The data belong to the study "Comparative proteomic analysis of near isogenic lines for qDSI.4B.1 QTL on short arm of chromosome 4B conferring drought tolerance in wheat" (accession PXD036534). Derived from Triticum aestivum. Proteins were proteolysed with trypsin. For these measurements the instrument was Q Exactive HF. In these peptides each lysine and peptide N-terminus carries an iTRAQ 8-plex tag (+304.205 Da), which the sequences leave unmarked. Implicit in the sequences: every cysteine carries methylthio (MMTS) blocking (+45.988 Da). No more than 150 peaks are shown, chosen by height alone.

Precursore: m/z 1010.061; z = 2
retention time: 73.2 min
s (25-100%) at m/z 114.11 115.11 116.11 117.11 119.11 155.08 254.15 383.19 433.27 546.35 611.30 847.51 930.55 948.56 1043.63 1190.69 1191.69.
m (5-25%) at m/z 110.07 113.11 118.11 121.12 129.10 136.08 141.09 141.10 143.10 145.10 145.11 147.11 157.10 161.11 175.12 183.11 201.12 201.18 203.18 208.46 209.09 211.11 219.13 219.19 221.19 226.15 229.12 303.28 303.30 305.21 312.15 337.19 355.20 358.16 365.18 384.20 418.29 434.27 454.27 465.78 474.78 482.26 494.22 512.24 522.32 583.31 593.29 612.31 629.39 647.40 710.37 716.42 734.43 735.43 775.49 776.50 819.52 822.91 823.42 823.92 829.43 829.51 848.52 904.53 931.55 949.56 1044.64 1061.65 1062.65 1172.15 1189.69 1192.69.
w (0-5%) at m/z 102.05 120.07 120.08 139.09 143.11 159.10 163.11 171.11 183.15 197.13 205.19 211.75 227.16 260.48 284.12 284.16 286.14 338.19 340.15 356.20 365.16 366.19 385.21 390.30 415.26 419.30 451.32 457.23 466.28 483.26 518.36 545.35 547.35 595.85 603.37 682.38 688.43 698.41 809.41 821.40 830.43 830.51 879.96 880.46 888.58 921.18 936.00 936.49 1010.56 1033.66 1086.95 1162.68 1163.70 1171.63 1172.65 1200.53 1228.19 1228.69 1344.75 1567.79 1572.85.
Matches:
1) QITSITIEPGVEVEVT, probability 99%
PTMs: only the fixed ones | Molecular formula: C82[13C]7H151N20[15N]O31 | Matched intensity: 60% | Measured neutral mass: 2018.107 Da
Explained peaks: 1190.69 -> b8, 383.19 -> int EPGV, 119.11 -> reporter, 1191.69 -> b8 M+1, 433.27 -> b1, 948.56 -> b6, 115.11 -> reporter, 116.11 -> reporter, 1043.63 -> b7-H2O, 847.51 -> b5, 930.55 -> b6-H2O, 254.15 -> int PGV, 114.11 -> reporter, 117.11 -> reporter, 611.30 -> int PGVEVE, 546.35 -> b2, 1061.65 -> b7, 113.11 -> reporter, 647.40 -> b3, 734.43 -> b4, 201.12 -> y2-H2O, 482.26 -> int PGVEV, 716.42 -> b4-H2O, 118.11 -> reporter, 829.51 -> b5-H2O, 121.12 -> reporter, 305.21 -> intact tag, 1062.65 -> b7 M+1, 931.55 -> b6-H2O M+1, 384.20 -> int EPGV M+1, 949.56 -> b6 M+1, 1192.69 -> b8 M+2, 819.52 -> a5, 829.43 -> y8, 848.52 -> b5 M+1, 735.43 -> b4 M+1, 358.16 -> int EVE, 219.13 -> y2, 1044.64 -> b7-H2O M+1, 629.39 -> b3-H2O, 612.31 -> int PGVEVE M+1, 434.27 -> b1 M+1, 518.36 -> a2, 102.05 -> y1-H2O, 830.51 -> b5-H2O M+1, 340.15 -> int EVE-H2O, 385.21 -> int GVEV, 457.23 -> int VEVE, 830.43 -> y8 M+1, 1572.85 -> b12, 286.14 -> int GVE, 415.26 -> int ITSI, 547.35 -> b2 M+1, 483.26 -> int PGVEV M+1, 284.12 -> int EPG, 1344.75 -> b10